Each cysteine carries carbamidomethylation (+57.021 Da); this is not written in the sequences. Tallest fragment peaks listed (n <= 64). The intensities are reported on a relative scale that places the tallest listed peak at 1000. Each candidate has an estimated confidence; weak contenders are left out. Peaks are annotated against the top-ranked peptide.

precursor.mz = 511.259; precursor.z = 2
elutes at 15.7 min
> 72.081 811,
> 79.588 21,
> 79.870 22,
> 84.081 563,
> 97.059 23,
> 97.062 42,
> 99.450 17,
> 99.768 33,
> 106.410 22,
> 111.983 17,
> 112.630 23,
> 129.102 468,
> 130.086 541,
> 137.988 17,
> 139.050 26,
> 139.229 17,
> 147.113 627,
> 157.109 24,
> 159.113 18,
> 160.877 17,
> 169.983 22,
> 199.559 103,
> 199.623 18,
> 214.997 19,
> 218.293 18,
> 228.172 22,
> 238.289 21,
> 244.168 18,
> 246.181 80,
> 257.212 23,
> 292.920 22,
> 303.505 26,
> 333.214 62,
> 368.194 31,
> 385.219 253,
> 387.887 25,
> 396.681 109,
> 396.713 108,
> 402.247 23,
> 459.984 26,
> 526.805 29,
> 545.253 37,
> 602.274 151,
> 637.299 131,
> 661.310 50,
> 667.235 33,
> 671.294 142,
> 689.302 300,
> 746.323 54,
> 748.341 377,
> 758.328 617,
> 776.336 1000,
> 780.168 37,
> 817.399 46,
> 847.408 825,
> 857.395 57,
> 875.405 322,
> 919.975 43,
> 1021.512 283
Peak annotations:
776.336,b7
847.408,y8-18
72.081,imm(V)
147.113,y1
758.328,b7-18
84.081,imm(K-17)
130.086,y1-17
129.102,y1-18
748.341,a7
875.405,b8
689.302,b6
1021.512,precursor
385.219,b3
602.274,b5
671.294,b6-18
637.299,y6
246.181,y2
333.214,y3
857.395,b8-18
661.310,a6
545.253,b4
368.194,b3-17
228.172,y2-18
Candidate peptides: {"RIDCGSSVK": "99%"}
Modifications: only the fixed ones | Molecular formula: C40H72N14O15S | Calculated monoisotopic mass: 1020.5022 Da | Share of listed intensity explained: 87% | Cleavages seen: 6 of 8 | From protein: Ig domain-containing protein (C4Q5U5) | Organism: Schistosoma mansoni | Observed mass: 1020.503 Da | Order taken from the database: R1-D3

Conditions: Sample organism: Schistosoma mansoni. Recorded for this sample: material: esophageal fragment; time: adult, 45 days after mouse infection. The proteins were cleaved with trypsin.